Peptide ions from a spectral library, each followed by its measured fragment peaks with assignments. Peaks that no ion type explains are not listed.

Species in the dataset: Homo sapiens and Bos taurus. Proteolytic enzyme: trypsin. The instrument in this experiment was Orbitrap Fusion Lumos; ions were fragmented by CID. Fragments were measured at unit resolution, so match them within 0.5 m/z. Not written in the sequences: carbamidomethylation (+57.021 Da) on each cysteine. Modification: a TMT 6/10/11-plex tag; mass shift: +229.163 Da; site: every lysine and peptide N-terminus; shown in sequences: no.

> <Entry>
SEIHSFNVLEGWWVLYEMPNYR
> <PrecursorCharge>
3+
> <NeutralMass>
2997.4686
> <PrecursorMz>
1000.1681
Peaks
523.02 | 574 b7^2
549.53 | 4150 y4
550.52 | 1007 y4 iso1
572.60 | 1234 b8^2
629.06 | 625 b9^2
680.51 | 3552 y5
681.50 | 1077 y5 iso1
693.69 | 1519 b10^2
722.27 | 1918 b11^2
809.56 | 2015 y6
810.56 | 831 y6 iso1
815.36 | 2583 b12^2
908.34 | 4316 b13^2
957.90 | 6260 b14^2
972.56 | 2927 y7
973.58 | 1500 y7 iso1
1014.42 | 4587 b15^2
1085.60 | 2646 y8
1086.62 | 1661 y8 iso1
1095.90 | 4199 b16^2
1143.75 | 500 b8
1160.40 | 10000 b17^2
1184.63 | 1638 y9
1185.61 | 1054 y9 iso1
1225.94 | 9321 b18^2
1370.69 | 1254 y10
1371.67 | 985 y10 iso1
1412.92 | 746 b21^2
1613.72 | 425 y12
END
ID confidence: 99%

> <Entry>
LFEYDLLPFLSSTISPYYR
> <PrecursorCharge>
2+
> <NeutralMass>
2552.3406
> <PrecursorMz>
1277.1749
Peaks
490.42 | 507 b2
591.51 | 253 a3
598.40 | 534 y4
599.28 | 203 y4 iso1
619.49 | 1388 b3
620.43 | 457 b3 iso1
685.41 | 873 y5
686.39 | 261 y5 iso1
754.47 | 242 a4
782.52 | 870 b4
783.50 | 289 b4 iso1
798.52 | 285 y6
897.57 | 6880 b5
898.52 | 3430 b5 iso1
899.57 | 897 y7
982.62 | 318 a6
986.57 | 598 y8
987.55 | 306 y8 iso1
1010.63 | 5386 b6
1011.60 | 3179 b6 iso1
1073.59 | 1423 y9
1074.56 | 936 y9 iso1
1095.69 | 692 a7
1123.68 | 7837 b7
1124.66 | 5454 b7 iso1
1186.66 | 529 y10
1187.69 | 321 y10 iso1
1333.71 | 313 y11
1334.69 | 277 y11 iso1
1367.74 | 334 b9
1368.74 | 352 b9 iso1
1412.71 | 392 y12-18
1430.81 | 9189 y12
1431.74 | 10000 y12 iso1
1480.86 | 497 b10
1481.84 | 353 b10 iso1
1543.82 | 1556 y13
1544.79 | 1697 y13 iso1
1656.91 | 2474 y14
1771.87 | 475 y15
END
ID confidence: 99%

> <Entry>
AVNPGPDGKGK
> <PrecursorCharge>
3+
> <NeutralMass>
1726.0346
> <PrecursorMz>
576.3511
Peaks
301.25 | 278 b1
376.32 | 362 y1
400.34 | 388 b2
424.47 | 10000 y4^2
514.35 | 1136 b3
515.37 | 370 b3 iso1
530.54 | 493 y6^2
607.56 | 1912 y8^2
647.88 | 248 b9^2
664.57 | 578 y9^2
668.47 | 242 b5
669.49 | 120 b5 iso1
714.13 | 439 y10^2
880.50 | 2703 b7
881.47 | 1132 b7 iso1
END
ID confidence: 99%